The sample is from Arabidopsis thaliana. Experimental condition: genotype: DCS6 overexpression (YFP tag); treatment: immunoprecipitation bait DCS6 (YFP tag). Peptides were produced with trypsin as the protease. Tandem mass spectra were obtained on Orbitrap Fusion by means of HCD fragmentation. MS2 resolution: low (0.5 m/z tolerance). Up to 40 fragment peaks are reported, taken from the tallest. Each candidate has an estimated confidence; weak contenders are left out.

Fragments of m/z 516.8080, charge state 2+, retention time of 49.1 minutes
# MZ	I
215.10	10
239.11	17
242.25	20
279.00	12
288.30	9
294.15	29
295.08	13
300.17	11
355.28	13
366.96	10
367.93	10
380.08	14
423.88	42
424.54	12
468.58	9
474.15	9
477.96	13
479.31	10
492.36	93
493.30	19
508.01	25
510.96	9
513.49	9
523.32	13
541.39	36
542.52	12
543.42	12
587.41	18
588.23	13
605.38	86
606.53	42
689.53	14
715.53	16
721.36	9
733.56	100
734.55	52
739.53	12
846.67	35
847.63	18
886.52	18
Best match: GEIKLPTFK (prob. 99%)
Modified residues: none | Chemical formula: C49H81N11O13 | Calculated monoisotopic mass: 1031.6015 Da | Error: -0.1 ppm | Bonds covered: 6 of 8 | Protein's organism: Arabidopsis thaliana | Order not shown by the fragments: G1-E2, P6-T7
Ion assignments: y2 294.15, b3 300.17, y7++ 423.88, y4 492.36, y4 isotope 493.30, prec-H2O++ 508.01, b5-H2O 523.32, b5 541.39, b5 isotope 542.52, y5-H2O 587.41, y5 605.38, y5 isotope 606.53, y6-H2O 715.53, y6 733.56, y6 isotope 734.55, b7 739.53, y7 846.67, y7 isotope 847.63, b8 886.52